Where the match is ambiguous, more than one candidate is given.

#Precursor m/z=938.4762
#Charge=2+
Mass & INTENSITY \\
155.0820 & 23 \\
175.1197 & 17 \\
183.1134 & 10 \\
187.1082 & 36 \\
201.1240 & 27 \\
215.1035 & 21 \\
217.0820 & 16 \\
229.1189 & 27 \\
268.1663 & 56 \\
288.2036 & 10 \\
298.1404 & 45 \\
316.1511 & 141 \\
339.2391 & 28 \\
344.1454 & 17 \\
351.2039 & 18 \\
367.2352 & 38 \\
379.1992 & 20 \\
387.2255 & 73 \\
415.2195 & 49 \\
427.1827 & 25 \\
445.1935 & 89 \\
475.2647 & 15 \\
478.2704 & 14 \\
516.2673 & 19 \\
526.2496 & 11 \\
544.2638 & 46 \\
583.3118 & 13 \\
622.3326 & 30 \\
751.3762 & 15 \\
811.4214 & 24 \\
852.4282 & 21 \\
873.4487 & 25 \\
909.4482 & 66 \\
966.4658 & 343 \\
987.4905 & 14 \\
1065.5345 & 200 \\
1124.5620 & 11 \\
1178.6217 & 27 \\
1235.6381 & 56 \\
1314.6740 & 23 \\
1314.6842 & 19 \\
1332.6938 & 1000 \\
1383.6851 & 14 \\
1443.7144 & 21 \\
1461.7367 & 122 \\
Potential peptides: {"VTDVEPGLVGGTEFSNVR": "99%"}
Calculated mass: 1874.9374 Da | Matched intensity: 93% | Bonds covered: 14 of 17
Ions assigned: 155.0820 = int. PG, 175.1197 = y1, 183.1134 = b2-H2O, 187.1082 = int. DV-CO, 201.1240 = b2, 215.1035 = int. DV, 217.0820 = int. TD, 229.1189 = int. VE, 268.1663 = int. PGL, 298.1404 = b3-H2O, 316.1511 = b3, 344.1454 = int. DVE, 367.2352 = int. PGLV, 387.2255 = a4, 415.2195 = b4, 445.1935 = int. TDVE, 475.2647 = y4, 516.2673 = a5, 526.2496 = b5-H2O, 544.2638 = b5, 622.3326 = y5, 751.3762 = y6, 811.4214 = b8, 852.4282 = y7, 909.4482 = y8, 966.4658 = y9, 1065.5345 = y10, 1178.6217 = y11, 1235.6381 = y12, 1314.6842 = y13-H2O, 1332.6938 = y13, 1383.6851 = b14-H2O, 1443.7144 = y14-H2O, 1461.7367 = y14

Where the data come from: Species sampled: Enterobacter cloacae. Sample conditions: strain: ATCC 23355; material: cell lysate; extract: streptavidin enrichment of click-labelled proteins. The digest was prepared with trypsin. These spectra were measured on Q Exactive Plus. The peak lists were processed by MaxQuant, which moves fragments of known charge to their 1+ m/z.